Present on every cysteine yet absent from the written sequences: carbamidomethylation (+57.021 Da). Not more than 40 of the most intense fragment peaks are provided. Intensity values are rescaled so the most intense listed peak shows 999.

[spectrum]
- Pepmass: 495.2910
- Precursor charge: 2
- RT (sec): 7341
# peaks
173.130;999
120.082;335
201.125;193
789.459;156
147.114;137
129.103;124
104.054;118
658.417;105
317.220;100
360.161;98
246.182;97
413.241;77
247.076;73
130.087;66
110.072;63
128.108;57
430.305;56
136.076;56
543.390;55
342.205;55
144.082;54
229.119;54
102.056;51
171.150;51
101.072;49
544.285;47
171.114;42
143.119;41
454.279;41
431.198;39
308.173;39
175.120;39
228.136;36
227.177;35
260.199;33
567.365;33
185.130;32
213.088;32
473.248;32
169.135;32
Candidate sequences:
- SLMDILAVK, very strong
Calculated monoisotopic mass: 988.5627 Da
Share of listed intensity explained: 72%
Protein match: Uncharacterized protein (QCE1, A0A1D8PQV0)
Protein's organism: Candida albicans
Residues the ladder does not order: S1-L2
Peak assignments: 173.130: a2, 201.125: b2, 789.459: y7, 147.114: y1, 129.103: y1-H2O, 104.054: imm. M, 658.417: y6, 317.220: y3, 360.161: internal LMD, 246.182: y2, 413.241: internal DILA, 247.076: internal MD, 130.087: y1-NH3, 430.305: y4, 543.390: y5, 342.205: internal DIL, 229.119: internal DI, 171.114: internal AV, 143.119: internal AV-CO, 227.177: internal IL, 185.130: internal LA, 473.248: internal LMDI

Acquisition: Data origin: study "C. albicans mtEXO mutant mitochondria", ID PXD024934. Sample source (organism): Candida albicans. Protein cleavage by trypsin. Mass spectrometer: LTQ Orbitrap Elite. Fragmentation method: HCD.